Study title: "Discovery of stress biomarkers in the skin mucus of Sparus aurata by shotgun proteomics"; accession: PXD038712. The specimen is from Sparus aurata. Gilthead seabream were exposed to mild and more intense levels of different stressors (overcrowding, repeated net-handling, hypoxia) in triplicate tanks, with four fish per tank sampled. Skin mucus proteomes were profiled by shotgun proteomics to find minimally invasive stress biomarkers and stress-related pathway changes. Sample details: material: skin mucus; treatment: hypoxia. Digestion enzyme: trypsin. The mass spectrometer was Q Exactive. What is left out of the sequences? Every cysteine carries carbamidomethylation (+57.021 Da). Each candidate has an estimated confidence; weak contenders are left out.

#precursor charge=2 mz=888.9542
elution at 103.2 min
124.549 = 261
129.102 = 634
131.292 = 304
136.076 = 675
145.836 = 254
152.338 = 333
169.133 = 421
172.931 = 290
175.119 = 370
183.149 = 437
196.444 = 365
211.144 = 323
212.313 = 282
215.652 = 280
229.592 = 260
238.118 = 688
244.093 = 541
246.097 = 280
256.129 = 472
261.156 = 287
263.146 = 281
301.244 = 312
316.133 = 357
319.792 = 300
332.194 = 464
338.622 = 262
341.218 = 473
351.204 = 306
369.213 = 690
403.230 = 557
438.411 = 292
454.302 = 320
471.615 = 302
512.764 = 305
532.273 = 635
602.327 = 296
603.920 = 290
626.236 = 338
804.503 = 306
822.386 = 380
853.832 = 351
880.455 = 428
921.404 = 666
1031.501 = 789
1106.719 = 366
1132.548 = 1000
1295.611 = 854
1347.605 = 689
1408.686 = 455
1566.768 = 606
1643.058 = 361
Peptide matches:
1. LPGTIYTAAEEVEAAGGK, probability 0.99
Mods: none | Chemical formula: C78H125N19O28 | Share of listed intensity explained: 47% | Backbone bonds with an ion: 9 of 17 | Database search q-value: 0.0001 | From protein: Hydroxysteroid dehydrogenase-like protein 2 (HSDL2, A0A671W370) | Protein's organism: Sparus aurata | Residues the ladder does not order: L1-P2, G3-T4, A8-V12, G16-K18
Peak labels: y1-18 = 129.10 | immonium Y = 136.08 | a2 = 183.15 | b2 = 211.14 | internal PGT-18 = 238.12 | internal PGT = 256.13 | y3 = 261.16 | y4 = 332.19 | a4 = 341.22 | b4-18 = 351.20 | b4 = 369.21 | y5 = 403.23 | y6 = 532.27 | y11 = 1031.50 | y12 = 1132.55 | y13 = 1295.61 | y14 = 1408.69 | y16 = 1566.77